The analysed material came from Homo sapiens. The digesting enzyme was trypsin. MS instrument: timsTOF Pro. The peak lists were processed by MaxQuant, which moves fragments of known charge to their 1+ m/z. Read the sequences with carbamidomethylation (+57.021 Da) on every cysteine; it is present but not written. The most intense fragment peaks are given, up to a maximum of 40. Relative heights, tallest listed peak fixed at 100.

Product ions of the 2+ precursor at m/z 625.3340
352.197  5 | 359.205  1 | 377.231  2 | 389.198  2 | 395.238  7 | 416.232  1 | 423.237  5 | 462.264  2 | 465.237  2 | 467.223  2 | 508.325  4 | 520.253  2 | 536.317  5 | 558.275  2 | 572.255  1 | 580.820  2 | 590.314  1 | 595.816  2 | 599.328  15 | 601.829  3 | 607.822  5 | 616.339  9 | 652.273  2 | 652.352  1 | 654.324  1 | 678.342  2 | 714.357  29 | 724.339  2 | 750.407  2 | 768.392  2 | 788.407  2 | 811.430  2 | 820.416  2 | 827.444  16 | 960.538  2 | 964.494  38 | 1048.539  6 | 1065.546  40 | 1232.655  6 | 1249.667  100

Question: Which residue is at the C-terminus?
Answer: That is arginine (R).

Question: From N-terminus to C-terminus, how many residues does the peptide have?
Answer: It has 11 residues.

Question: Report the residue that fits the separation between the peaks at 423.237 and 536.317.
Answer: The spacing of 113.080 matches leucine or isoleucine (L/I), whose residue mass is 113.084.

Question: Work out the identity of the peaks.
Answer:
* 352.197 = LTH internal
* 395.238 = a4
* 423.237 = b4
* 462.264 = y4
* 467.223 = THID internal
* 508.325 = a5
* 536.317 = b5
* 580.820 = y10-H2O++
* 599.328 = y5
* 616.339 = parent-H2O++
* 714.357 = y6
* 788.407 = b7
* 827.444 = y7
* 964.494 = y8
* 1065.546 = y9
* 1249.667 = parent

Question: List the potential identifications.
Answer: ALTHIDHSLSR (confidence 99%)

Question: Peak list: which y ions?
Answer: y4, y5, y6, y7, y8 and y9.

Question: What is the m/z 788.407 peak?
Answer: Ion: b7. m/z: 788.407. Corresponds to the first 7 residues (ALTHIDH), charge 1+.

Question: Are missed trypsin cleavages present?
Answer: Zero.

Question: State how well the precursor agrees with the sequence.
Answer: The error is -3.2 ppm relative to the theoretical m/z of 625.3360.